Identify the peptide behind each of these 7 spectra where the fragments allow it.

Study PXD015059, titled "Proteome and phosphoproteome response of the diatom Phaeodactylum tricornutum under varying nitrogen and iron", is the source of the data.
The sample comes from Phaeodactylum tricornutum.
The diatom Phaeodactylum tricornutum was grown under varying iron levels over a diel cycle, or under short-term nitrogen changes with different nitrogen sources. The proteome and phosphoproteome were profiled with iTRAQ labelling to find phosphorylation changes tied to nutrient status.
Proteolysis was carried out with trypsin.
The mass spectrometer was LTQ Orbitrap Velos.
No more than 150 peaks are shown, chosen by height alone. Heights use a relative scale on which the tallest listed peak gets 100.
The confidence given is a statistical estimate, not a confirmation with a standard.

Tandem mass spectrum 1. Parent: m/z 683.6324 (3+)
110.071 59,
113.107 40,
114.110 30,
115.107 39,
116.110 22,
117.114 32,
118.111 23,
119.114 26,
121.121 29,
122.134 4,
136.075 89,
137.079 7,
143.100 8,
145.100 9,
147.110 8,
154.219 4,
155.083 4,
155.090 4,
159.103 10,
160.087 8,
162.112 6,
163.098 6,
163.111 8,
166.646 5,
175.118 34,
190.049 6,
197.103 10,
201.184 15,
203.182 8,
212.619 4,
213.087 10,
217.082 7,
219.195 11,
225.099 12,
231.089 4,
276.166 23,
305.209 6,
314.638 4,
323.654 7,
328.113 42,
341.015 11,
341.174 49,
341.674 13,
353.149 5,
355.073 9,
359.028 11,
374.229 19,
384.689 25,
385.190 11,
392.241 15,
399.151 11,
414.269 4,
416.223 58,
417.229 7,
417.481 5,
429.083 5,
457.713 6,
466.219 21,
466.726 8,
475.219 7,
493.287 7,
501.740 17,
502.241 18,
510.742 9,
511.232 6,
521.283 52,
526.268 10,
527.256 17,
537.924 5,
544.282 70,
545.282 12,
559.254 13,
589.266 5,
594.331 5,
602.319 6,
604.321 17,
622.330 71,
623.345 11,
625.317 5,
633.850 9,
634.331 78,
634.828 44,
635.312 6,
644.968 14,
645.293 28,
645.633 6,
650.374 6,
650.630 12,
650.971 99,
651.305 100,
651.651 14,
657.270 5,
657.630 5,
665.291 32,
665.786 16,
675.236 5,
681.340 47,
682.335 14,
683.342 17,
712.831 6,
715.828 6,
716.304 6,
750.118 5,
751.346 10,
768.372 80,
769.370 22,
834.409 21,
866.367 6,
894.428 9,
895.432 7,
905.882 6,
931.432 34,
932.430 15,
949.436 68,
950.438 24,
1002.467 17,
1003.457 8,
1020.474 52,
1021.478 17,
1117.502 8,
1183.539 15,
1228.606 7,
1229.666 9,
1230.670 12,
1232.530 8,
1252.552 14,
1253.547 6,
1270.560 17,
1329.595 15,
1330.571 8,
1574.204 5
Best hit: unidentified

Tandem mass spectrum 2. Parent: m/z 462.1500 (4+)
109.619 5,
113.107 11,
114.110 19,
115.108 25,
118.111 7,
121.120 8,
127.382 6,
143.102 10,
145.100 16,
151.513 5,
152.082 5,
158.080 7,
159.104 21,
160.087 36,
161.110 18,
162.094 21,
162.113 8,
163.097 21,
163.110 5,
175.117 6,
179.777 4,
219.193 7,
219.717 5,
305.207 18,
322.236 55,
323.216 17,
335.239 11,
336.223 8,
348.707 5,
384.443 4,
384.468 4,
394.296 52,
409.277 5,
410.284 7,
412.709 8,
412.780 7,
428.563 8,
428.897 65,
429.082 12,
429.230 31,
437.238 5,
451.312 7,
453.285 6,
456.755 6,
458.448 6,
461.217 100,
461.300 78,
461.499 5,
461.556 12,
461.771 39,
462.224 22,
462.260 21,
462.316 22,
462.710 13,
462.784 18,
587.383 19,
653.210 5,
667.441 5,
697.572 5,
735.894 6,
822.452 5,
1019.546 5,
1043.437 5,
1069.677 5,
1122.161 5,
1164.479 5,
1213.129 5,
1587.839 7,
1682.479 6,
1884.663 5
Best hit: unidentified

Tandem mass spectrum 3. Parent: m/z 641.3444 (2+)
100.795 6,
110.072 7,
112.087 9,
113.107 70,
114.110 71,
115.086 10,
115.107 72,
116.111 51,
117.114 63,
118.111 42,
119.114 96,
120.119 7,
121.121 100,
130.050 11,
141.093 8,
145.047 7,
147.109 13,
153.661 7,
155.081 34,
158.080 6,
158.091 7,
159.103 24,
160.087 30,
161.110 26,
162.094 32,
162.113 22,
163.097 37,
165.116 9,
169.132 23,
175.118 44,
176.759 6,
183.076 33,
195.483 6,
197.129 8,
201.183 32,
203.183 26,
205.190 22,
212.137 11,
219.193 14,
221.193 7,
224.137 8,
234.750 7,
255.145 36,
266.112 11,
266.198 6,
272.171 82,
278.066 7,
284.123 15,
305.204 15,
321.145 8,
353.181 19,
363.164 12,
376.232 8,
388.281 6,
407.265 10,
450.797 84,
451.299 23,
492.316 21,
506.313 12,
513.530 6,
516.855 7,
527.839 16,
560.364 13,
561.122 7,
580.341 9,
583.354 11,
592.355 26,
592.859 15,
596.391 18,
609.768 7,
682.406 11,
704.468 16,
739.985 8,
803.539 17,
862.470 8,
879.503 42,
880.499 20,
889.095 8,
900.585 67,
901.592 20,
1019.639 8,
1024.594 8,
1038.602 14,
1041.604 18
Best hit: [Acetyl]-SAT[Phospho]PVK[iTRAQ8plex]PR
Match probability: 0.98
Formula: C46[13C]7H93N15[15N]O18P; Theoretical neutral mass: 1280.6797 Da; Protein: Phosphomannomutase (PTTT1_LOCUS18833, A0A8J9S4Z1); Location: 2-9
Fragment matches:
175.118 → y1
272.171 → y2
704.468 → y3
803.539 → y4
900.585 → y5
450.797 → y5(2+)
130.050 → b1
158.091 → y1-NH3
255.145 → y2-NH3
492.316 → y6-H3PO4(2+)
527.839 → y7-H3PO4(2+)
183.076 → b2-H2O
284.123 → b3-H3PO4
592.355 → p-H3PO4(2+)
112.087 → immonium R-NH3
113.107 → tag reporter
114.110 → tag reporter
115.107 → tag reporter
116.111 → tag reporter
117.114 → tag reporter
118.111 → tag reporter
119.114 → tag reporter
120.119 → tag reporter
121.121 → tag reporter
451.299 → y5(2+) 13C
592.859 → p-H3PO4(2+) 13C
901.592 → y5 13C

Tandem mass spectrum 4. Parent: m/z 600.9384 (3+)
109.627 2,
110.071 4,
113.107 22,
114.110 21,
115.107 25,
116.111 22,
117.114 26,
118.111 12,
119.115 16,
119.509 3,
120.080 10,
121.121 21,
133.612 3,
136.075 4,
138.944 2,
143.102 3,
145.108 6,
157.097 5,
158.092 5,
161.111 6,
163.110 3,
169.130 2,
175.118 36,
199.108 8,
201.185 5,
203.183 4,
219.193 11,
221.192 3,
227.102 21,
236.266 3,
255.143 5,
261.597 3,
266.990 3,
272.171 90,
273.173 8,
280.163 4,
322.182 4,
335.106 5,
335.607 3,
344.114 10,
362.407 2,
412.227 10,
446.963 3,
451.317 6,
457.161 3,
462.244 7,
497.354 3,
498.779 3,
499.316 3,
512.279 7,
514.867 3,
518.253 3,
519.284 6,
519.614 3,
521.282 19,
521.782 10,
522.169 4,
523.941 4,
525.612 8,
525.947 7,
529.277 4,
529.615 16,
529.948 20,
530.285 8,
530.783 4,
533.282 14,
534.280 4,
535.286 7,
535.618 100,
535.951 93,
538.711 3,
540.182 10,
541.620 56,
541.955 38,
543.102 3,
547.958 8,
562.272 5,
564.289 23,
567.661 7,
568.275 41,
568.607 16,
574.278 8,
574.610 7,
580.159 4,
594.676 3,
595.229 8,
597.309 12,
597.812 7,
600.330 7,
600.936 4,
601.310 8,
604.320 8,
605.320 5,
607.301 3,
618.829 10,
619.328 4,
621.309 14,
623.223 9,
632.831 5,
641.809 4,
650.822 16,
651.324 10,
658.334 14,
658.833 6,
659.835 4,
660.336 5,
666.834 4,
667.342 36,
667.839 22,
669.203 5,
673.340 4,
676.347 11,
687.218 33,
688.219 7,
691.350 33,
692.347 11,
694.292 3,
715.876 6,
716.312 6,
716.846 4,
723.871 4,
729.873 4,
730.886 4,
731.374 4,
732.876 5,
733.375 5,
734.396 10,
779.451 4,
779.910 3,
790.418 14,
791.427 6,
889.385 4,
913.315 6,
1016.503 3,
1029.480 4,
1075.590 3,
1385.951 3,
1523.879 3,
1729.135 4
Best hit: [iTRAQ8plex]-SGDGIFRSS[Phospho]AS[Phospho]PR
Match probability: 0.40
Competing matches: [iTRAQ8plex]-SGDGIFRS[Phospho]SAS[Phospho]PR, probability 0.15
The site of the modification is ambiguous.
Fragment matches, taking the likeliest candidate:
175.118 → y1
272.171 → y2
564.289 → b3
621.309 → b4
734.396 → b5
519.284 → b7(2+)
158.092 → y1-NH3
255.143 → y2-NH3
412.227 → y4-H3PO4
597.309 → b9-H3PO4(2+)
632.831 → b10-H3PO4(2+)
568.275 → p-H3PO4(3+)
600.936 → p(3+)
113.107 → tag reporter
114.110 → tag reporter
115.107 → tag reporter
116.111 → tag reporter
117.114 → tag reporter
118.111 → tag reporter
119.115 → tag reporter
121.121 → tag reporter
273.173 → y2 13C
568.607 → p-H3PO4(3+) 13C
597.812 → b9-H3PO4(2+) 13C

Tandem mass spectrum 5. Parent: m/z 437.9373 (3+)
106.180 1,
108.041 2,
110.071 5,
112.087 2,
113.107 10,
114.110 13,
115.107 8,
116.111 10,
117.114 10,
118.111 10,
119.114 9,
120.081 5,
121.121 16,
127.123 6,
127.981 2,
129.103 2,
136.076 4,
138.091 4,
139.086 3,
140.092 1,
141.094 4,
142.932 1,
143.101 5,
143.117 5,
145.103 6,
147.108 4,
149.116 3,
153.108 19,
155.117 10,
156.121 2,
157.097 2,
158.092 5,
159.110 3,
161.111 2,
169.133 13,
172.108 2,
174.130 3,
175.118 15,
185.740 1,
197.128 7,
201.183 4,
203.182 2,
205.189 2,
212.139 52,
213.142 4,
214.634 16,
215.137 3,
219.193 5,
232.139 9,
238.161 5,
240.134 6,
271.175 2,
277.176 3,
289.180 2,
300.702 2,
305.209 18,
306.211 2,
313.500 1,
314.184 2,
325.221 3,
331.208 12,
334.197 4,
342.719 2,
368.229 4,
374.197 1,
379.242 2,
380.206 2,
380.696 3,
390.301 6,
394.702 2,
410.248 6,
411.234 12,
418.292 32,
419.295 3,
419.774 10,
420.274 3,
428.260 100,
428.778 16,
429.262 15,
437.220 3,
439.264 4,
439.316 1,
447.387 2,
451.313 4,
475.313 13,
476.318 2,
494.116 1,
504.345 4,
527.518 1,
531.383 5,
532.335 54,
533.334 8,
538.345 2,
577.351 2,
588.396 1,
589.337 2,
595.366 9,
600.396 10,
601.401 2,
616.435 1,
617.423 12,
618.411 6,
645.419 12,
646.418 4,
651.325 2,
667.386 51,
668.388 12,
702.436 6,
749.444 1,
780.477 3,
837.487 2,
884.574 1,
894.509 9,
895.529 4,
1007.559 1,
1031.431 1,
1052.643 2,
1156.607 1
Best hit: [iTRAQ8plex]-LGVAESK[iTRAQ8plex]
Match probability: 0.45
Fragment matches:
451.313 → y1
538.345 → y2
667.386 → y3
334.197 → y3(2+)
837.487 → y5
894.509 → y6
418.292 → b1
475.313 → b2
645.419 → b4
390.301 → a1
617.423 → a4
305.209 → cleaved tag
113.107 → tag reporter
114.110 → tag reporter
115.107 → tag reporter
116.111 → tag reporter
117.114 → tag reporter
118.111 → tag reporter
119.114 → tag reporter
121.121 → tag reporter
306.211 → cleaved tag 13C
419.295 → b1 13C
476.318 → b2 13C
646.418 → b4 13C
668.388 → y3 13C

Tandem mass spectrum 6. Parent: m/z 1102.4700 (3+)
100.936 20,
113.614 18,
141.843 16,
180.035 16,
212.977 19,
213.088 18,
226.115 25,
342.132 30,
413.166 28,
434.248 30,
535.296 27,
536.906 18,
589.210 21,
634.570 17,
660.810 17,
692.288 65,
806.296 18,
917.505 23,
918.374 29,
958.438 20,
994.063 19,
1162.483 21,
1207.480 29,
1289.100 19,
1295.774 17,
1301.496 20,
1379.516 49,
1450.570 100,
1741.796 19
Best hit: [iTRAQ8plex]-ETPDDDDDGDAPDEAESPLVPEPQAM[Oxidation]ET
Match probability: 0.90
Formula: C128[13C]7H205N32[15N]O61S; Theoretical neutral mass: 3304.3880 Da; Protein: Uncharacterized protein (PTTT1_LOCUS10395, A0A8J9S234); Location: 221-248
Fragment matches:
692.288 → y6
918.374 → y8
434.248 → b1
535.296 → b2
1207.480 → b8
1379.516 → b10
1450.570 → b11
226.115 → PQ internal

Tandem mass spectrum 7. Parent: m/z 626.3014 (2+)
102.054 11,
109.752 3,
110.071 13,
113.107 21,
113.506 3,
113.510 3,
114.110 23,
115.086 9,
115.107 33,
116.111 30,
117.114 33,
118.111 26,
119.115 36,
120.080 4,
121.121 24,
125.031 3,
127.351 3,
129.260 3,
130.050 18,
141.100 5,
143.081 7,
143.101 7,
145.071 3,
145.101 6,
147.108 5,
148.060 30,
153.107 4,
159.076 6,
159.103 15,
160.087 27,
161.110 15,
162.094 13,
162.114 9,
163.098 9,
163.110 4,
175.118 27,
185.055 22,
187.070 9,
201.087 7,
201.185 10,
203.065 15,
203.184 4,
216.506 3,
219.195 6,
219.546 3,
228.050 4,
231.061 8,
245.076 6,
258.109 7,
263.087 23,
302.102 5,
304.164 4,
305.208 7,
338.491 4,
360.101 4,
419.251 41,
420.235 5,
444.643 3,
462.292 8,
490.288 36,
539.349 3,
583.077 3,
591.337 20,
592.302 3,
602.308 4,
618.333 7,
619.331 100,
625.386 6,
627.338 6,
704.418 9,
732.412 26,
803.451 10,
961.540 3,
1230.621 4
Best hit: [iTRAQ8plex]-NAELAADDE
Match probability: 0.95
Formula: C44[13C]7H82N13[15N]O22; Theoretical neutral mass: 1250.5933 Da; Protein: Large ribosomal subunit protein uL18 C-terminal eukaryotes domain-containing protein (PTTT1_LOCUS2792, A0A8J9RYD6); Location: 296-304
Fragment matches:
148.060 → y1
263.087 → y2
419.251 → b1
490.288 → b2
619.331 → b3
732.412 → b4
803.451 → b5
130.050 → y1-H2O
245.076 → y2-H2O
360.101 → y3-H2O
602.308 → b3-NH3
462.292 → a2
591.337 → a3
704.418 → a4
115.086 → AA-CO internal
143.081 → AA internal
159.076 → AD-CO internal
187.070 → AD internal
201.087 → AE internal
203.065 → DD-CO internal
231.061 → DD internal
258.109 → AAD internal
102.054 → immonium E
305.208 → cleaved tag
113.107 → tag reporter
114.110 → tag reporter
115.107 → tag reporter
116.111 → tag reporter
117.114 → tag reporter
118.111 → tag reporter
119.115 → tag reporter
121.121 → tag reporter